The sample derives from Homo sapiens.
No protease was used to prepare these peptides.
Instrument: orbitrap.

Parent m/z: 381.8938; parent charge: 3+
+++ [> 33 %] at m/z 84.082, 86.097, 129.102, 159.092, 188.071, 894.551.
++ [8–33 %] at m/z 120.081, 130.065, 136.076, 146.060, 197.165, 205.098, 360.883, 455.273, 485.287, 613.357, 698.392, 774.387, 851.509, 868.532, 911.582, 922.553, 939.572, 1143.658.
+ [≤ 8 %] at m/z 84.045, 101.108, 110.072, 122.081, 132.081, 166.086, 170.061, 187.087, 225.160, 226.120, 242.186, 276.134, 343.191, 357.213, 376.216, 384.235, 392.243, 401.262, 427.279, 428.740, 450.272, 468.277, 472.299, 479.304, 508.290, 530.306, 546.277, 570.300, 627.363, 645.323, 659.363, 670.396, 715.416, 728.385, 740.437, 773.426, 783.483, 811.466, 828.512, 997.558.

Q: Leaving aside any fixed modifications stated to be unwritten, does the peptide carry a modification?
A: No modifications to list.

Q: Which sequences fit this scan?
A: KLKDIRNAW
Assignment confidence: secure

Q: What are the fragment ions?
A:
m/z 84.082: imm K-NH3
m/z 86.097: imm L/I
m/z 101.108: a1
m/z 159.092: imm W
m/z 187.087: y1-H2O
m/z 205.098: y1
m/z 225.160: b2-NH3
m/z 242.186: b2
m/z 276.134: y2
m/z 357.213: LKD internal
m/z 376.216: prec-NH3+++
m/z 384.235: IRN internal
m/z 455.273: IRNA internal
m/z 468.277: b4-NH3
m/z 508.290: y8++
m/z 546.277: y4
m/z 659.363: y5
m/z 774.387: y6
m/z 851.509: b7-NH3
m/z 868.532: b7
m/z 911.582: a8
m/z 922.553: b8-NH3
m/z 939.572: b8
m/z 997.558: y8-H2O
m/z 1143.658: prec